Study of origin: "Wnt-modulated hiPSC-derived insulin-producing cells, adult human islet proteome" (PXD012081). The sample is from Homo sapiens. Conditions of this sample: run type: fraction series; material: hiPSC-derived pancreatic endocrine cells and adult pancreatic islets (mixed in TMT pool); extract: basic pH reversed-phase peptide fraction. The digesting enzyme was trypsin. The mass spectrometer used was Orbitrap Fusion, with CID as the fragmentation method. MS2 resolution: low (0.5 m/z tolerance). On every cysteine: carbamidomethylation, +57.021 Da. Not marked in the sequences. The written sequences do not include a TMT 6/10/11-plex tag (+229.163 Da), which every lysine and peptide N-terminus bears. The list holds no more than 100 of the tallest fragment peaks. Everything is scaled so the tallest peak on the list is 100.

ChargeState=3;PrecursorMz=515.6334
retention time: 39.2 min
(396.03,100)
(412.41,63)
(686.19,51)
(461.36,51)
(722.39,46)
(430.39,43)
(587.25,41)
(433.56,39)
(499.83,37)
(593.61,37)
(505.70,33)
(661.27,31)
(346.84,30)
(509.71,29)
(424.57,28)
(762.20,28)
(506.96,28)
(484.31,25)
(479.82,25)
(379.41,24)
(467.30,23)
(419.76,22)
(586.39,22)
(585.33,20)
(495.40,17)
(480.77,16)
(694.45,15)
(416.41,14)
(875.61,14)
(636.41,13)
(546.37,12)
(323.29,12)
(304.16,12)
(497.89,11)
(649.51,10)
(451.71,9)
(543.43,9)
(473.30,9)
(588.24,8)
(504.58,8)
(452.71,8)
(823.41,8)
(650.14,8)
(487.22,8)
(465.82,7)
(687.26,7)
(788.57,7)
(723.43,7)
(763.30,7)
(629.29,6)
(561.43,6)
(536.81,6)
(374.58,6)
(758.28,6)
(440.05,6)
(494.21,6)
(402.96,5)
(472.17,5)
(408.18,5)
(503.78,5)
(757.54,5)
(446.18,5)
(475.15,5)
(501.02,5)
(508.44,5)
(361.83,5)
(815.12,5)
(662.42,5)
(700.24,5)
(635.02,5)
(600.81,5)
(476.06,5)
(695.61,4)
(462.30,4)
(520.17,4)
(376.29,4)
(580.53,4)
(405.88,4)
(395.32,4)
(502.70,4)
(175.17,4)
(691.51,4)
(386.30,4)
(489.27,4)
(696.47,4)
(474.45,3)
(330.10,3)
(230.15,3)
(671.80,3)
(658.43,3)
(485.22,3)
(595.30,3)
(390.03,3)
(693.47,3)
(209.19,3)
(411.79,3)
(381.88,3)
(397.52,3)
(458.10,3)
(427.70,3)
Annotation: 175.17 = y1, 412.41 = y7^2, 430.39 = b5^2, 473.30 = y4, 474.45 = y4+i, 479.82 = b6^2, 509.71 = precursor-H2O^3, 585.33 = b3, 587.25 = y5, 588.24 = y5+i, 593.61 = y10^2, 636.41 = b9^2, 686.19 = b10^2 or y6, 722.39 = b4, 723.43 = b4+i, 823.41 = y7
Peptide matches:
  EILHHVNQAVR: 0.99
Modified residues: only the fixed ones
Monoisotopic mass: 1543.8786 Da
Precursor error: -0.1 ppm
Share of listed intensity explained: 30%
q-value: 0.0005
Protein match: Rho guanine nucleotide exchange factor 1 (ARHGEF1, Q92888)
Precursor neutral mass: 1543.878 Da